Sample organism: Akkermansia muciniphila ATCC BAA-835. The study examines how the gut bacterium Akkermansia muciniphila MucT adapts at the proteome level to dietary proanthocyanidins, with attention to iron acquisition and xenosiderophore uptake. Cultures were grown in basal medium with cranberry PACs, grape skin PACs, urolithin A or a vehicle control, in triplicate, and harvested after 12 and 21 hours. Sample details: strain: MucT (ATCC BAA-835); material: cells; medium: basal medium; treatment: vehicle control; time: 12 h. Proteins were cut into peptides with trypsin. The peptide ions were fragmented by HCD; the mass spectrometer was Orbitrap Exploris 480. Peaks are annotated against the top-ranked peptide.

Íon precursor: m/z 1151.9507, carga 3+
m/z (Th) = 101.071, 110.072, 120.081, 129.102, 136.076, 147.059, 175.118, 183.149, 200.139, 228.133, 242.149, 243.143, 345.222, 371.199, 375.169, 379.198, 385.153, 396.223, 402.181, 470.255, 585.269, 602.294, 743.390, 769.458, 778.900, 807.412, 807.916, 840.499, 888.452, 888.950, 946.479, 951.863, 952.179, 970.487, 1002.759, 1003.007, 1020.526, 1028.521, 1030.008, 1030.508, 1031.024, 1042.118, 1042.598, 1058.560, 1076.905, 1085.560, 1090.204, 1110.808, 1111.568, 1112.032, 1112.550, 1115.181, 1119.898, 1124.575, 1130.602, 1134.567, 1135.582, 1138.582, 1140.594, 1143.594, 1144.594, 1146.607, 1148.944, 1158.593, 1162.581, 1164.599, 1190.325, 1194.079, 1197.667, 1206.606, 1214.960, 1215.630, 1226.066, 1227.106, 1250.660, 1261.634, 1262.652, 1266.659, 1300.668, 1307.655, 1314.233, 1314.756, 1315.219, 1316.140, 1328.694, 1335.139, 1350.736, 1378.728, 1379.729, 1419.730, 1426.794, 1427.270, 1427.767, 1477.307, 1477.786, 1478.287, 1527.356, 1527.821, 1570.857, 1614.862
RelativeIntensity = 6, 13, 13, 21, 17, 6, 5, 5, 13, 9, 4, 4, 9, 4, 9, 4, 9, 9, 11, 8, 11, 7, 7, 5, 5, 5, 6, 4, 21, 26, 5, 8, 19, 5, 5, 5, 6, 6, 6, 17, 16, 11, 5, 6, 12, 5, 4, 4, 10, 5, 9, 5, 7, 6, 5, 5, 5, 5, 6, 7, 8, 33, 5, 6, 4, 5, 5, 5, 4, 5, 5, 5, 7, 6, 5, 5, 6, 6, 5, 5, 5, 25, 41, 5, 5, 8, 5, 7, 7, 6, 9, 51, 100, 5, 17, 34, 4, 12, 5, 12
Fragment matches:
| m/z | ion |
|---|---|
| 175.118 | y1 |
| 345.222 | y3 |
| 769.458 | y7 |
| 840.499 | y8 |
| 1314.233 | y23++ |
| 1426.794 | y26++ |
| 1477.307 | y27++ |
| 228.133 | b2 |
| 402.181 | b3 |
| 602.294 | b5 |
| 807.412 | b15++ |
| 1307.655 | b23++ |
| 385.153 | b3-NH3 |
| 585.269 | b5-NH3 |
| 101.071 | a1 |
| 200.139 | a2 |
| 120.081 | F immonium |
| 807.916 | b15++ iso1 |
Candidates, best first:
1. QVC[+71.0371]VTPGAPGFEDKIRDFIIQEVAPLVDAVR - toss-up
Precursor neutral mass: 3452.830 Da